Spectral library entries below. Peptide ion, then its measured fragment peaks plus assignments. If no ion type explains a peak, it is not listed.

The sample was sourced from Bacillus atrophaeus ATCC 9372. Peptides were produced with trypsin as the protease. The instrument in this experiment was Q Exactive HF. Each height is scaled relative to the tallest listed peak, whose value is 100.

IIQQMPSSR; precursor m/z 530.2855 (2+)
84.045 12 imm. Q-NH3
86.097 100 imm. L/I
101.071 26 imm. Q
104.053 10 imm. M
175.119 11 y1
199.180 87 a2
223.621 11 y4^2
227.175 24 b2
242.149 14 IQ internal
257.124 13 QQ internal
262.151 4 y2
289.142 3 y5^2
349.181 5 y3
355.232 10 b3
370.209 5 IQQ internal
388.165 3 QQM internal
408.195 46 y7-H2O^2
428.220 2 y4-H2O
429.207 7 y4-NH3
446.235 80 y4
465.226 2 y8-NH3^2
473.736 3 y8^2
483.290 4 b4
577.275 39 y5
687.329 5 y6-H2O
688.310 8 y6-NH3
705.333 53 y6
815.380 8 y7-H2O
816.365 16 y7-NH3
833.391 71 y7
946.473 7 y8
Assignment confidence: near certain

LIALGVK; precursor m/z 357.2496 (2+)
72.081 4 imm. V
84.081 8 imm. K-NH3
86.097 100 imm. L/I
129.102 11 y1-H2O
130.086 5 y1-NH3
147.112 11 y1
157.133 2 IA-CO internal
185.128 5 IA internal
199.180 52 a2
227.175 8 b2
242.150 13 ALG internal
246.180 4 y2
298.212 1 b3
303.202 12 y3
341.216 6 ALGV internal
416.285 7 y4
487.323 41 y5
600.401 6 y6
Assignment confidence: near certain

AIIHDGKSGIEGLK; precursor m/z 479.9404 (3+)
110.071 37 imm. H
129.102 42 y1-H2O
130.086 22 y1-NH3
147.112 23 y1
157.133 100 a2
171.112 3 GI internal
185.128 34 b2
223.155 7 IH-CO internal
251.150 31 IH internal
253.093 21 HD internal
260.197 5 y2
317.218 19 y3
366.176 14 IHD internal
380.871 17 y11^3
418.568 9 y12^3
428.250 5 y4-H2O
438.209 7 HDGK internal
444.761 6 y9^2
446.262 12 y4
456.261 4 y13^3
493.265 5 y10-H2O^2
502.272 14 y10^2
550.297 8 b5
559.346 5 y5
570.803 75 y11^2
616.365 17 y6
618.346 5 y12-H2O^2
627.345 42 y12^2
683.887 3 y13^2
684.394 4 y13^2+i
703.398 36 y7
735.412 3 b7
888.514 19 y9
1003.540 34 y10
Assignment confidence: near certain

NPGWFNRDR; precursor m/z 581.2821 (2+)
112.087 13 imm. R-NH3
175.118 100 y1
184.107 9 a2
195.076 9 b2-NH3
212.102 21 b2
269.123 10 b3
475.732 25 y7^2
515.742 18 y8-NH3^2
524.258 46 y8^2
543.261 12 y4-NH3
572.277 38 parent-H2O^2
572.768 77 parent-NH3^2
690.334 28 y5-NH3
933.433 14 y7-NH3
987.442 38 b8
Assignment confidence: near certain

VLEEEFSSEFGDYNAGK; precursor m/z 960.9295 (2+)
136.076 15 imm. Y
147.113 24 y1
185.165 79 a2
204.134 27 y2
213.159 64 b2
215.139 16 LE-CO internal
241.081 33 EE-H2O internal
243.134 18 LE internal
259.092 32 EE internal
275.171 24 y3
342.201 35 b3
370.124 17 EEE-H2O internal
372.178 21 LEE internal
388.137 35 EEE internal
389.214 34 y4
471.249 19 b4
501.221 14 LEEE internal
552.280 54 y5
600.284 22 b5
667.295 20 y6
724.333 56 y7
854.362 13 y8-NH3
871.392 74 y8
1000.418 26 y9
1087.471 68 y10
1174.498 100 y11
1321.568 67 y12
1450.599 32 y13
1579.651 26 y14
1708.693 19 y15
Assignment confidence: near certain

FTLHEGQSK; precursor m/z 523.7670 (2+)
84.081 100 imm. K-NH3
86.097 22 imm. L/I
101.070 8 imm. Q
110.071 11 imm. H
120.081 16 imm. F
129.102 84 y1-H2O
147.112 25 y1
221.127 15 a2
234.143 12 y2
343.163 11 b6^2
407.193 17 b7^2
548.263 10 y5
685.324 19 b6
Assignment confidence: near certain